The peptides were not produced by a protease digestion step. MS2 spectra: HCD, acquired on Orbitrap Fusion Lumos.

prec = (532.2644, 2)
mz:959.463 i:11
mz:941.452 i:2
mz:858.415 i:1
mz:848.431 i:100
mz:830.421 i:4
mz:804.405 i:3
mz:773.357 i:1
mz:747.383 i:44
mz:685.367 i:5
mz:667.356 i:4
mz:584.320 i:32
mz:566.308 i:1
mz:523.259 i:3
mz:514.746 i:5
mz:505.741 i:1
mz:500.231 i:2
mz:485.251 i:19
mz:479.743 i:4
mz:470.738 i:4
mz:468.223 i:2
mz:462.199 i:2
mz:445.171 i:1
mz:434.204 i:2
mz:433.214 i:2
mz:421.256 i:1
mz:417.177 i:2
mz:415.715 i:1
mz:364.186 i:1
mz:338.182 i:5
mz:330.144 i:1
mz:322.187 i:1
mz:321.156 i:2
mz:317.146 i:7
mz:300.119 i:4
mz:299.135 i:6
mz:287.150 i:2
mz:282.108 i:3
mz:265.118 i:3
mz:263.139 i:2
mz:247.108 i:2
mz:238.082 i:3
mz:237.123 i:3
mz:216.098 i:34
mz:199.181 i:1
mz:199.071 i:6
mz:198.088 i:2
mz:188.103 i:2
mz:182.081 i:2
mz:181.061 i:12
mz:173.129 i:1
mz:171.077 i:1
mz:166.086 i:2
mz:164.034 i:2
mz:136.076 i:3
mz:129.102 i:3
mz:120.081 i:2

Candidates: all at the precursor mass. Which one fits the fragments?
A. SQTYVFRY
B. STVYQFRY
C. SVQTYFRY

Choice A, SQTYVFRY. Matched b and y ions: 8 for A, 3 for B and 3 for C.

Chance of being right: 99%
Assignments:
- imm F, 120.081
- imm Y, 136.076
- y(1), 182.081
- a(2), 188.103
- b(2)-H2O, 198.088
- b(2)-NH3, 199.071
- b(2), 216.098
- internal-TY-CO, 237.123
- internal-TY-H2O, 247.108
- internal-YV, 263.139
- internal-TY, 265.118
- b(3)-H2O, 299.135
- b(3)-NH3, 300.119
- b(3), 317.146
- y(2)-NH3, 321.156
- y(2), 338.182
- internal-TYV, 364.186
- y(6)-H2O++, 415.715
- b(7)-NH3++, 433.214
- b(4)-H2O, 462.199
- y(3)-NH3, 468.223
- y(7)-H2O++, 479.743
- y(3), 485.251
- p-H2O++, 523.259
- y(4)-H2O, 566.308
- y(4), 584.320
- y(5), 747.383
- y(6)-H2O, 830.421
- y(6), 848.431
- y(7)-NH3, 959.463